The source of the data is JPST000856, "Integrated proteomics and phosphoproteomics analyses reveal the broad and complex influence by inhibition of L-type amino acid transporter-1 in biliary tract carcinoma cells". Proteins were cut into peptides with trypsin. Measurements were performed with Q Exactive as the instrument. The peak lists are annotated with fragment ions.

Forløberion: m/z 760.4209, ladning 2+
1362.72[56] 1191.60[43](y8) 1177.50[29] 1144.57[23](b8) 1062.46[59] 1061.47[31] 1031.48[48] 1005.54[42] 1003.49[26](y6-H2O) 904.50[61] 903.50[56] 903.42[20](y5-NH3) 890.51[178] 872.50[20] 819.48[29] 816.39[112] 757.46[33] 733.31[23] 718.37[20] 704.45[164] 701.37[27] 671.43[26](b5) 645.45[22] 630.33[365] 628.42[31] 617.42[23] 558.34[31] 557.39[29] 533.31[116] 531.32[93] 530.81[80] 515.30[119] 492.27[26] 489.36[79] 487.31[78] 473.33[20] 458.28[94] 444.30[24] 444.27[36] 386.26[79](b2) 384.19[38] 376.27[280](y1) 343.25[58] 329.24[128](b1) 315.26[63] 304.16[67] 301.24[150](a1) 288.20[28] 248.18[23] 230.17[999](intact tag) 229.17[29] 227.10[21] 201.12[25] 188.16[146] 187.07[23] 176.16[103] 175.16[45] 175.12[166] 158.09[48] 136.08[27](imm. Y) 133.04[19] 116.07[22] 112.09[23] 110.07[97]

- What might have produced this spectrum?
  (tmt)-VGLTAY(ph)VMK(tmt), probability 98%